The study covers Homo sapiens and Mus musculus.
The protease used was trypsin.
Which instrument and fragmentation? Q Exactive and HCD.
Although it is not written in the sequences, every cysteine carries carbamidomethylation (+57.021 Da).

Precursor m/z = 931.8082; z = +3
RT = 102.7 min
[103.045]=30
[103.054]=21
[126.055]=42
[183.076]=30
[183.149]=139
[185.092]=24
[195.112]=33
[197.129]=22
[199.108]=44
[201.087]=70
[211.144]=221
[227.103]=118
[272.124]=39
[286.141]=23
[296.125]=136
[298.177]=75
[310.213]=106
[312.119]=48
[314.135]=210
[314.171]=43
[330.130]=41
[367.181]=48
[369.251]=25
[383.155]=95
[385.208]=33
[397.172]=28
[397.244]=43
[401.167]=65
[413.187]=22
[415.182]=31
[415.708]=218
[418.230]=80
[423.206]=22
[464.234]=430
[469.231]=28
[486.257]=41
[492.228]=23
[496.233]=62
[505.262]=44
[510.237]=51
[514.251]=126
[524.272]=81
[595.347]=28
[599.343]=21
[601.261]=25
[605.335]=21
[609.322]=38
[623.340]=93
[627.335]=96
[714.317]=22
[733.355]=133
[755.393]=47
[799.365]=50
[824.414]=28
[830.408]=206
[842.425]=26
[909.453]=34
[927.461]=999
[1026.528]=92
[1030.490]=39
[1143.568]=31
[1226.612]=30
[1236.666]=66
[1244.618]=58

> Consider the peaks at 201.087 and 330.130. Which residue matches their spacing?
The gap amounts to 129.043; the matching residue is glutamate (E) at residue mass 129.043.

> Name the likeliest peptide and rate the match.
#1 EAEALLQSMGLTPESPIVPPPMSPSSK 0.99

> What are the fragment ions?
ion	m/z
b(2)-H2O	183.076
internal PI-CO	183.149
internal SP	185.092
internal PP	195.112
internal VP	197.129
internal TP	199.108
b(2)	201.087
internal PI	211.144
internal PE	227.103
internal AEA	272.124
internal PES-H2O	296.125
internal SPI	298.177
internal PIV	310.213
b(3)-H2O	312.119
internal PES	314.135
internal EAL	314.171
b(3)	330.130
y(7)++	367.181
b(4)-H2O	383.155
internal AEAL	385.208
internal SPIV	397.244
b(4)	401.167
internal PPMS	413.187
internal TPES	415.182
y(8)++	415.708
y(4)	418.230
internal PPPM	423.206
y(9)++	464.234
a(5)	486.257
y(5)	505.262
internal PPPMS	510.237
b(5)	514.251
internal PESPI	524.272
a(6)	599.343
b(6)-H2O	609.322
internal PESPIV	623.340
b(6)	627.335
y(7)	733.355
b(7)	755.393
b(8)-H2O	824.414
y(8)	830.408
b(8)	842.425
y(9)-H2O	909.453
y(9)	927.461
y(10)	1026.528
b(10)	1030.490
b(11)	1143.568
b(12)-H2O	1226.612
y(12)	1236.666
b(12)	1244.618

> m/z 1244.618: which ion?
For m/z 1244.618, the assignment is b(12): the first 12 residues (EAEALLQSMGLT), charge 1+.

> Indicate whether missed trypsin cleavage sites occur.
No.

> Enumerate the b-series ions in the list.
b2, b3, b4, b5, b6, b7, b8, b10, b11 and b12.